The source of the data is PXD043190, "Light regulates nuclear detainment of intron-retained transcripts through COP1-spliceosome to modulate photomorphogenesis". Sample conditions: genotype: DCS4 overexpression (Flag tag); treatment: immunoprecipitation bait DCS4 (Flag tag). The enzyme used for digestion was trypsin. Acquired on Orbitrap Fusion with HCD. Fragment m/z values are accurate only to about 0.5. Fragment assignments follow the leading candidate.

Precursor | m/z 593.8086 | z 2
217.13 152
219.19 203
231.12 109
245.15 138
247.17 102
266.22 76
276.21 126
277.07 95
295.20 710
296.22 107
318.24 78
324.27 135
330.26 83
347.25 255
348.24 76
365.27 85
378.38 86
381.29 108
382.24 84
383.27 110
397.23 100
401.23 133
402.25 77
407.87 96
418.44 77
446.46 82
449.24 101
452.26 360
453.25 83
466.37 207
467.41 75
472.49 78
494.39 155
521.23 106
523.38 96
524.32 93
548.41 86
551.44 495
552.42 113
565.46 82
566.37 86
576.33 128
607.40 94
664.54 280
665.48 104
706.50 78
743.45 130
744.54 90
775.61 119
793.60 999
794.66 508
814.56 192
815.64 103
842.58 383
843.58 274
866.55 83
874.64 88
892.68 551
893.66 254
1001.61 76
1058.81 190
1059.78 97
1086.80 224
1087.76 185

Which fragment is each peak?
y2 +FE (295.20), y4 +EV (523.38), b3 +SVH (324.27), b4 +G (381.29), b5 +A (452.26), b6 +V (551.44), b7 +I (664.54), b8 +E (793.60), b9 +V (892.68), b8-H2O (775.61), b9-H2O (874.64), b5 isotope (453.25), b6 isotope (552.42), b7 isotope (665.48), b8 isotope (794.66), b9 isotope (893.66)

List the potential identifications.
SVHGAVIEVFE
Confidence: 99%

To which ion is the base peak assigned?
The identity of the m/z 793.60 peak is b8: the first 8 residues (SVHGAVIE), charge 1+.

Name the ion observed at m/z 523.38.
The annotation at m/z 523.38 is y4, which stands for the last 4 residues (EVFE), charge 1+.